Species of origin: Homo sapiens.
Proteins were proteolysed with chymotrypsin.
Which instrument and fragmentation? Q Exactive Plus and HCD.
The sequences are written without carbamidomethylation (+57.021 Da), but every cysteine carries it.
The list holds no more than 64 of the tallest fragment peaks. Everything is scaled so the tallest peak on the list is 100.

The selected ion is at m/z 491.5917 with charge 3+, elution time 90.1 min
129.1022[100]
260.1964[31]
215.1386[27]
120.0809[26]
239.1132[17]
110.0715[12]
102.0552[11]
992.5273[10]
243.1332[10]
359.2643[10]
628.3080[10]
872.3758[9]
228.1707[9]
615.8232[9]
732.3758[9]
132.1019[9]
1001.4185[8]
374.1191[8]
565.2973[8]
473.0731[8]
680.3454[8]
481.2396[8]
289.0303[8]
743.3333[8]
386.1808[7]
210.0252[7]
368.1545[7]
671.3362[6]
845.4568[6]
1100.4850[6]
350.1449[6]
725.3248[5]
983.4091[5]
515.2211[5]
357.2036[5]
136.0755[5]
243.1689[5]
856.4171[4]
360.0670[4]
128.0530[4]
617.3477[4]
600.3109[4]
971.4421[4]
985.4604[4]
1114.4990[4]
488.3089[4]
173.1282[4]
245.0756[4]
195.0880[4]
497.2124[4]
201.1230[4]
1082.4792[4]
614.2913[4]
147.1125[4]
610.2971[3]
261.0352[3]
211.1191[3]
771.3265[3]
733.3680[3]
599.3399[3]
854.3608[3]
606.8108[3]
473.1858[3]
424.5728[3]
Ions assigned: [(102.0552, "imm(E)"), (110.0715, "imm(H)"), (120.0809, "imm(F)"), (132.1019, "y1"), (211.1191, "int. TH-CO"), (215.1386, "a2"), (228.1707, "int. VK"), (239.1132, "int. TH"), (243.1332, "b2"), (243.1689, "y2-NH3"), (245.0756, "int. DE"), (260.1964, "y2"), (350.1449, "int. ETH-H2O"), (359.2643, "y3"), (368.1545, "int. ETH"), (374.1191, "int. DEE"), (386.1808, "int. THF"), (473.1858, "int. DEEV"), (481.2396, "b4"), (488.3089, "y4"), (515.2211, "int. ETHF"), (565.2973, "y9++"), (599.3399, "y5-H2O"), (600.3109, "a5"), (606.8108, "y10-H2O++"), (610.2971, "b5-H2O"), (615.8232, "y10++"), (617.3477, "y5"), (628.3080, "b5"), (671.3362, "b11++"), (680.3454, "y11++"), (732.3758, "y6"), (845.4568, "y7"), (856.4171, "b7"), (985.4604, "b8"), (992.5273, "y8"), (1114.4990, "b9")]
Likeliest peptide: LETHFLDEEVKL
Assignment confidence: confident, 99%
Formula: C67H105N15O22
Precursor error: -1.8 ppm
Intensity explained: 58%
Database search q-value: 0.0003
Source protein: Ferritin light chain (FTL, P02792)
Neutral mass: 1471.753 Da
Order not shown by the fragments: none